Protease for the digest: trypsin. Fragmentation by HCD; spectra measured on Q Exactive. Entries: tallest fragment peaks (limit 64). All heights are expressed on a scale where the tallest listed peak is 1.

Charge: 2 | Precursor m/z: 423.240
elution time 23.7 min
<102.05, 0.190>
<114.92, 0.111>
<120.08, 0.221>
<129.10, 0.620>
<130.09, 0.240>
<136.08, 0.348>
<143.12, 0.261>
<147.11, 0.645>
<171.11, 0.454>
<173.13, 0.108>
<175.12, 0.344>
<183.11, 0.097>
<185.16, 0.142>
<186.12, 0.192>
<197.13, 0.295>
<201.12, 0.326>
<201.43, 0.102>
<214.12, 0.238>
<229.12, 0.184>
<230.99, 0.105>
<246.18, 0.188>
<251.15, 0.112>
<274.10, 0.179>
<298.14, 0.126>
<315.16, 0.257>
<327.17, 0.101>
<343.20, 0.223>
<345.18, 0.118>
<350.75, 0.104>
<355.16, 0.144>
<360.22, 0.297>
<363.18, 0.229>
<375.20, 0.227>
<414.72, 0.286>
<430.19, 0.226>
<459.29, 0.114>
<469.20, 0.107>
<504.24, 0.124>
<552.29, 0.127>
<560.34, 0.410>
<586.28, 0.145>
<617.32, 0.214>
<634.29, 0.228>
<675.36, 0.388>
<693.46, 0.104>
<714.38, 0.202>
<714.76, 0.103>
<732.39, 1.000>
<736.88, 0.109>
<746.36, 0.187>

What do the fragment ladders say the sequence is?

The neutral mass calculated from the precursor m/z 423.240 and charge 2+ is 844.465 Da.

For the y series, read from the C-terminus and start from water plus a proton (19.018):
y1 147.11: +128.09 = K
y2 246.18: +99.07 = V
y3 360.22: +114.04 = N
y4 459.29: +99.07 = V
y5 560.34: +101.05 = T
y6 675.36: +115.02 = D
y7 732.39: +57.03 = G
From the last y ion to the intact peptide (MH+): 113.08 = L/I

The match is the peptide LGDTVNVK. Its calculated mass is 844.465 Da. These steps cannot tell L from I.

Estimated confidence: near certain
Explained peaks:
129.10: y1-H2O
130.09: y1-NH3
143.12: a2
147.11: y1
171.11: b2
173.13: internal TV-CO
183.11: internal TV-H2O
186.12: internal VN-CO
201.12: internal TV
214.12: internal VN
246.18: y2
274.10: internal GDT
315.16: internal TVN
343.20: y3-NH3
360.22: y3
414.72: precursor-NH3++
430.19: internal DTVN
459.29: y4
560.34: y5
675.36: y6
714.38: y7-H2O
732.39: y7